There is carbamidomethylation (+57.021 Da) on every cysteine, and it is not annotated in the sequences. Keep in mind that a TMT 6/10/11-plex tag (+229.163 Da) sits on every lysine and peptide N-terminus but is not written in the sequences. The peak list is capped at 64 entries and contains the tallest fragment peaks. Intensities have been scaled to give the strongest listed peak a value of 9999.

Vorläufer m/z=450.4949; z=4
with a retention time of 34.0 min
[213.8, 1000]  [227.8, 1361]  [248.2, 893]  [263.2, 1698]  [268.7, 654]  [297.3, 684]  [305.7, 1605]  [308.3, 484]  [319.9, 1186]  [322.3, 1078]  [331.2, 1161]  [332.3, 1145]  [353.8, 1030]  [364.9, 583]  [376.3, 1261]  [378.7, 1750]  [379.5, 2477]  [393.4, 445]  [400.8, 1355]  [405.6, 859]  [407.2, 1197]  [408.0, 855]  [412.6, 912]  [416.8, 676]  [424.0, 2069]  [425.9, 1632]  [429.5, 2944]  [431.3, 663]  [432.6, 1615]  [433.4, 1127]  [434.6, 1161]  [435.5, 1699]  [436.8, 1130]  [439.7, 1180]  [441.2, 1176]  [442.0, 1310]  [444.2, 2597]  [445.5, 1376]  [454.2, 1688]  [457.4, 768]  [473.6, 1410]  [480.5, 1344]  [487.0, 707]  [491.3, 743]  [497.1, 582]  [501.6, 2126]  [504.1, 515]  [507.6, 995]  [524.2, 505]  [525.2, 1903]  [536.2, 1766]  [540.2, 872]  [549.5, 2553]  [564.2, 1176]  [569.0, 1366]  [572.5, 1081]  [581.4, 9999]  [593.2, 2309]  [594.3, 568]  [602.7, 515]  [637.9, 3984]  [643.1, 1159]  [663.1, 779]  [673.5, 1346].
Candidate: SHAIFTIHVCQTR
Probability correct: 0.99
PTMs: only the fixed ones
Elemental formula: C76[13C]4H128N23[15N]O21S
Monoisotopic mass: 1797.9511 Da
Precursor error: -0.3 ppm
Share of listed intensity explained: 29%
Bond coverage: 8 of 12
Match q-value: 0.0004
Protein match: Kinesin-like protein KIF21A (Kif21a, Q9QXL2)
Protein positions: 226-238
Species: Mus musculus
Neutral mass: 1797.950 Da
Stretches of unproven order: S1-H2, C10-R13
Matched peaks:
ion	m/z
b3++	263.2
b5++	393.4
y6++	400.8
b2	454.2
y7++	457.4
b3	525.2
y4	564.2
b8++	569.0
y9++	581.4
y10++	637.9
y5	663.1
y11++	673.5

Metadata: Sample organism: Mus musculus. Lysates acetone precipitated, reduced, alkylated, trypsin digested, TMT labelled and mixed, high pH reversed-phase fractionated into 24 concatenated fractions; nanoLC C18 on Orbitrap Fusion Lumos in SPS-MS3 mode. Protease used: trypsin. MS/MS fragmentation: CID. The fragment scans are low resolution (about ±0.5 m/z).